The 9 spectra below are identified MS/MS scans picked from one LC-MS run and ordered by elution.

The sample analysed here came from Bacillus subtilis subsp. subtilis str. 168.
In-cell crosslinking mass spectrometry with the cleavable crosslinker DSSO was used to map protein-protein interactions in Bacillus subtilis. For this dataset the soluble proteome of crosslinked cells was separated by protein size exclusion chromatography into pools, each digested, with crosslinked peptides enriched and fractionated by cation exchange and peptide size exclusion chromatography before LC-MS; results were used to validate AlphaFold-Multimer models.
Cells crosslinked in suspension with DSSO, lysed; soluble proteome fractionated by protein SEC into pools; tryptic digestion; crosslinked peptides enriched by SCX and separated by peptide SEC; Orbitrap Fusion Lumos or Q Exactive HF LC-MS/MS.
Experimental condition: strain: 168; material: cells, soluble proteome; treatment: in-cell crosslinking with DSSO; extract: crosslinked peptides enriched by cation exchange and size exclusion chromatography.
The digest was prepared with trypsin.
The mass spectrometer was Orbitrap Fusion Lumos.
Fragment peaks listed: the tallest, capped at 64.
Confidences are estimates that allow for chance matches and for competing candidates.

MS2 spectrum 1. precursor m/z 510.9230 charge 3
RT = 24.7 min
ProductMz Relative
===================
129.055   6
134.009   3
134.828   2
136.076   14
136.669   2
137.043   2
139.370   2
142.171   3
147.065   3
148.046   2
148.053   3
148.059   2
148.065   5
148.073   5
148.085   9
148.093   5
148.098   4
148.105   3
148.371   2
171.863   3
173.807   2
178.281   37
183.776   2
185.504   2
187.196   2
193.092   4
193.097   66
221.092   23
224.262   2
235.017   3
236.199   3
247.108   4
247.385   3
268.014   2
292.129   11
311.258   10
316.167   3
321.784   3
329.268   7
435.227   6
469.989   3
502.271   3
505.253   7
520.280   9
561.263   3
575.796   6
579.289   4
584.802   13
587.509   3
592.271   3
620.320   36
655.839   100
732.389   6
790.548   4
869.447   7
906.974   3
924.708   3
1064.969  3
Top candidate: GYAAEGIHGDLTQAK
Certainty: 90%
Chemical formula: C66H103N19O23 | Bond coverage: 6 of 14 | Neutral mass: 1529.747 Da
Fragment matches:
- imm(Y), 136.076
- a2, 193.097
- b2, 221.092
- b3, 292.129
- y8 2+, 435.227
- y10 2+, 520.280
- y11-H2O 2+, 575.796
- y11 2+, 584.802
- y12 2+, 620.320
- y13 2+, 655.839
- y7, 732.389
- y8, 869.447

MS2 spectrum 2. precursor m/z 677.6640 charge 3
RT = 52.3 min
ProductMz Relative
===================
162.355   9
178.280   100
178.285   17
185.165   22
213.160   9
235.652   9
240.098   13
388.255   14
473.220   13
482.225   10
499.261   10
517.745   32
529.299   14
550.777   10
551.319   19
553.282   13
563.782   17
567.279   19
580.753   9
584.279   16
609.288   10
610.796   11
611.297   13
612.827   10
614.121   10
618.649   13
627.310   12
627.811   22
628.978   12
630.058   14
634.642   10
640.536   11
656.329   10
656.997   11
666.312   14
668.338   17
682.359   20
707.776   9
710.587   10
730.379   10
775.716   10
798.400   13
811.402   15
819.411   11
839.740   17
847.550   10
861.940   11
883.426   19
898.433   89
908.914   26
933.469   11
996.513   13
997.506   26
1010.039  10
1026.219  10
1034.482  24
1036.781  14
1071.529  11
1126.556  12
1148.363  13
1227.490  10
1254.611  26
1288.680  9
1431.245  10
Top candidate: KTDAIEASM(ox)AVSEMYLQK
Certainty: 90%
Chemical formula: C86H143N21O31S2 | Bond coverage: 8 of 17 | Neutral mass: 2029.970 Da
Fragment matches:
- y3, 388.255
- b9-H2O 2+, 473.220
- b9 2+, 482.225
- b10 2+, 517.745
- b5, 529.299
- y4, 551.319
- b11 2+, 567.279
- b12 2+, 610.796
- b12 2+ isotope, 611.297
- prec-CH4SO 3+, 656.329
- b13-H2O 2+, 666.312
- y5, 682.359
- b8-H2O, 798.400
- y6, 811.402
- y7, 898.433
- y8, 997.506
- b10, 1034.482

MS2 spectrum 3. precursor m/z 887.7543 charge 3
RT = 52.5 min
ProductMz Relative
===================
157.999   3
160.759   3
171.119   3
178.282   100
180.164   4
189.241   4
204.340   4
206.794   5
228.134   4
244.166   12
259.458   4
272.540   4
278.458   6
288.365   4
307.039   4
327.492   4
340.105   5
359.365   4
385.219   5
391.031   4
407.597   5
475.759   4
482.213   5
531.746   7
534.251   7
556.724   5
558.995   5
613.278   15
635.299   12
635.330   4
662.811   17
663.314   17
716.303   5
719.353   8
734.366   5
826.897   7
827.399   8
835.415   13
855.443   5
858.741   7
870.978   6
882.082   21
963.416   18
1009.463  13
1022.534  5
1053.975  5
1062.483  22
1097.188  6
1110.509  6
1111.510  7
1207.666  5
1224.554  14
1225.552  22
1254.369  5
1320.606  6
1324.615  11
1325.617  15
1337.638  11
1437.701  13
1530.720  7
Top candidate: RDFEQTADVYVINTC[+71.0371]TVTNTGDK
Certainty: 90%
Neutral mass: 2660.241 Da
Fragment matches:
- int. IN, 228.134
- b8 2+, 482.213
- b9 2+, 531.746
- y5, 534.251
- b10 2+, 613.278
- y6, 635.299
- b11 2+, 662.811
- b11 2+ isotope, 663.314
- b12 2+, 719.353
- y7, 734.366
- b14 2+, 826.897
- b14 2+ isotope, 827.399
- y8, 835.415
- prec-NH3 3+, 882.082
- b8, 963.416
- y9, 1009.463
- b9, 1062.483
- y10, 1110.509
- y10 isotope, 1111.510
- y11, 1224.554
- b10, 1225.552
- y12-NH3, 1320.606
- b11, 1324.615
- b11 isotope, 1325.617
- y12, 1337.638
- b12, 1437.701

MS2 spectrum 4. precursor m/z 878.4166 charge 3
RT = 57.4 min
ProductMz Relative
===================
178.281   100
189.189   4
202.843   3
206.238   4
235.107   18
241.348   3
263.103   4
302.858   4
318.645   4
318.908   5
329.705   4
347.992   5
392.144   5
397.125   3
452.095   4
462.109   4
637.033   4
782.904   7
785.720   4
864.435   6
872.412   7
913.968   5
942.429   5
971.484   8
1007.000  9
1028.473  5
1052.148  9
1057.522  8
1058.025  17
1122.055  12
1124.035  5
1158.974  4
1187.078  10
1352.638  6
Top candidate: DFEQTADVYVINTC[+71.0371]TVTNTGDKK
Certainty: 90%
Neutral mass: 2632.228 Da
Fragment matches:
- a2, 235.107
- b2, 263.103
- b3, 392.144
- y14 2+, 782.904
- y15 2+, 864.435
- prec-H2O 3+, 872.412
- y16 2+, 913.968
- y17 2+, 971.484
- y18 2+, 1007.000
- y19 2+, 1057.522
- y19 2+ isotope, 1058.025
- y12, 1352.638

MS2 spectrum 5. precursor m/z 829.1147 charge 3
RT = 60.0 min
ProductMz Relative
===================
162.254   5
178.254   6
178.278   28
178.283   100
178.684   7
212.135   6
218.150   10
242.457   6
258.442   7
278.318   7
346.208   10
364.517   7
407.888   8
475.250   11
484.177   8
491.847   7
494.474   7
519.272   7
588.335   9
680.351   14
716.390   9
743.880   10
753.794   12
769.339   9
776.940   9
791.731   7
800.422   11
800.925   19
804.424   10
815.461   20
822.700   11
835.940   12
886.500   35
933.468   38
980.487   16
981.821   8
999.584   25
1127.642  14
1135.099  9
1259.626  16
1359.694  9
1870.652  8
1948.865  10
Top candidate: KVGYENLEPTQVQLAVQIEQAK
Certainty: 99%
Chemical formula: C110H181N29O36 | Bond coverage: 12 of 21 | Neutral mass: 2484.322 Da
Fragment matches:
- y2, 218.150
- y3, 346.208
- y4, 475.250
- y5, 588.335
- y6, 716.390
- b13 2+, 743.880
- y14 2+, 776.940
- b14 2+, 800.422
- b14 2+ isotope, 800.925
- b7, 804.424
- y7, 815.461
- b15 2+, 835.940
- y8, 886.500
- b8, 933.468
- y9, 999.584
- y10, 1127.642
- b11, 1259.626

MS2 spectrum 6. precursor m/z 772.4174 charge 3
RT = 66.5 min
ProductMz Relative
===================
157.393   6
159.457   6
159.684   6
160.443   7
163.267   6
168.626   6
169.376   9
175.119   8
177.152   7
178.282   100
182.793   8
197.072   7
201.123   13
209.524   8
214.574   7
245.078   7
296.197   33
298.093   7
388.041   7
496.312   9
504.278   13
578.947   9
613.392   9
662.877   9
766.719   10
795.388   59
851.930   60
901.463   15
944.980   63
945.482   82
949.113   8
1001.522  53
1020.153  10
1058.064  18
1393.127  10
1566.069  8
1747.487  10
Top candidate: VTIISVIPSIDTGVC[+71.0371]DAQTRR
Certainty: 90%
Neutral mass: 2314.230 Da
Fragment matches:
- y1, 175.119
- b2, 201.123
- b3-H2O, 296.197
- b5-H2O, 496.312
- b6, 613.392
- y14 2+, 795.388
- y15 2+, 851.930
- y16 2+, 901.463
- y17 2+, 944.980
- y17 2+ isotope, 945.482
- y18 2+, 1001.522
- y19 2+, 1058.064

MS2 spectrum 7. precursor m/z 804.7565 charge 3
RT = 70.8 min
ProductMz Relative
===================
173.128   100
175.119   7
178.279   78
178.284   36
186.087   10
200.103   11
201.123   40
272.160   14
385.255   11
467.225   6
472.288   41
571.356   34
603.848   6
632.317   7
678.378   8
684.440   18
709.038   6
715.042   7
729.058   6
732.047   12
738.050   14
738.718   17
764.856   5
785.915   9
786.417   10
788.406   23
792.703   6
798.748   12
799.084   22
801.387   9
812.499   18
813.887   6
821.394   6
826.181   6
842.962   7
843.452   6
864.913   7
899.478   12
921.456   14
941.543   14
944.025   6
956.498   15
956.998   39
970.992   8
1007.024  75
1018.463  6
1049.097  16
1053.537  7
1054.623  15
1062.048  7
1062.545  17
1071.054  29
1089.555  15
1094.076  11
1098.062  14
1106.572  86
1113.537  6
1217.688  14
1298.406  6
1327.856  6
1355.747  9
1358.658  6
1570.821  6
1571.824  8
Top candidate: SIAQTNNLSEHYLEQLVSPLR
Certainty: 99%
Chemical formula: C105H170N30O35 | Bond coverage: 15 of 20 | Neutral mass: 2411.248 Da
Fragment matches:
- a2, 173.128
- y1, 175.119
- int. AQ, 200.103
- b2, 201.123
- b3, 272.160
- y3, 385.255
- int. LSEH, 467.225
- y4, 472.288
- y5, 571.356
- y6, 684.440
- y19 3+, 738.050
- y13 2+, 785.915
- y13 2+ isotope, 786.417
- prec-H2O 3+, 798.748
- prec-NH3 3+, 799.084
- y7, 812.499
- b15 2+, 864.913
- y15 2+, 899.478
- b16 2+, 921.456
- y8, 941.543
- y16 2+, 956.498
- b17 2+, 970.992
- y17 2+, 1007.024
- y9, 1054.623
- y18-H2O 2+, 1062.048
- y18-NH3 2+, 1062.545
- y18 2+, 1071.054
- y19-NH3 2+, 1098.062
- y19 2+, 1106.572
- y10, 1217.688
- y13, 1570.821
- y13 isotope, 1571.824

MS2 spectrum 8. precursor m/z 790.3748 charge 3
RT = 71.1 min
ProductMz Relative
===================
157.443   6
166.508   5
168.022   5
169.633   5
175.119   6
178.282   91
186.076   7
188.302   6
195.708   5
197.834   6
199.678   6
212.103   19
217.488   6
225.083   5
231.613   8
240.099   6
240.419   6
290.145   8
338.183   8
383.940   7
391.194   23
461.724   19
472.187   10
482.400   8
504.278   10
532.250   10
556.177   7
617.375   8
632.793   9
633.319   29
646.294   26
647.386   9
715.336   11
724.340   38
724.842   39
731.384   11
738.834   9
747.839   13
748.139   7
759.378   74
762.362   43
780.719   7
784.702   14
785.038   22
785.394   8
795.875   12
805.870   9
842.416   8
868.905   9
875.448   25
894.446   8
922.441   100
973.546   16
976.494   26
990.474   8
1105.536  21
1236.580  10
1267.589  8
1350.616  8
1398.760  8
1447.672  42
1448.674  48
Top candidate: RYPDNIYPNMETLEELTDR
Certainty: 99%
Chemical formula: C102H157N27O36S | Bond coverage: 15 of 18 | Neutral mass: 2368.103 Da
Fragment matches:
- y1, 175.119
- int. PN, 212.103
- y2, 290.145
- y3, 391.194
- b7 2+, 461.724
- int. PNME, 472.187
- y4, 504.278
- b4, 532.250
- b10 2+, 632.793
- y5, 633.319
- b5, 646.294
- y12-H2O 2+, 715.336
- y12 2+, 724.340
- y12 2+ isotope, 724.842
- a6, 731.384
- b12-H2O 2+, 738.834
- b12 2+, 747.839
- b6, 759.378
- y6, 762.362
- prec-NH3 3+, 784.702
- prec-NH3 3+ isotope, 785.038
- y13 2+, 805.870
- b14 2+, 868.905
- y7, 875.448
- a7, 894.446
- b7, 922.441
- y8, 976.494
- y9, 1105.536
- y10, 1236.580
- y11, 1350.616
- y12, 1447.672
- y12 isotope, 1448.674

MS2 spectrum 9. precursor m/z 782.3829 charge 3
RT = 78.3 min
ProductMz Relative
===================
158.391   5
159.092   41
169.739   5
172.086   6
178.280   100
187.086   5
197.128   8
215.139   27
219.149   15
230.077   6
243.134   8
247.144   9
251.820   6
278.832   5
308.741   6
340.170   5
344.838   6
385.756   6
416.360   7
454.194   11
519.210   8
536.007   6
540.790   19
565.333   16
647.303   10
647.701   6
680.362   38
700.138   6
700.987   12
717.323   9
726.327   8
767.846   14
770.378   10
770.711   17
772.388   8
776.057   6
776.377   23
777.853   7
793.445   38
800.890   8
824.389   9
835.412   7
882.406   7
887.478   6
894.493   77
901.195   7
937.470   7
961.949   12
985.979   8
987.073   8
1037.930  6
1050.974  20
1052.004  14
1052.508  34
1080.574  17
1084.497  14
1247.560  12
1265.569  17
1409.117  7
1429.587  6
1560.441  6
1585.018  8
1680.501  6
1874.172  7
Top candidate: EINDFKPEEYWTIDGTFLK
Certainty: 90%
Chemical formula: C110H157N23O34 | Bond coverage: 7 of 18 | Neutral mass: 2344.127 Da
Fragment matches:
- imm(W), 159.092
- a2, 215.139
- int. ND, 230.077
- b2, 243.134
- b4-H2O, 454.194
- int. PEEY, 519.210
- y9 2+, 540.790
- y5, 565.333
- y6, 680.362
- b11-H2O 2+, 717.323
- b11 2+, 726.327
- b12-H2O 2+, 767.846
- prec-H2O 3+, 776.377
- y7, 793.445
- b13-H2O 2+, 824.389
- y8, 894.493
- y15 2+, 937.470
- y16-H2O 2+, 985.979
- y17 2+, 1052.004
- y17 2+ isotope, 1052.508
- y9, 1080.574
- b9-H2O, 1084.497
- b10-H2O, 1247.560
- b10, 1265.569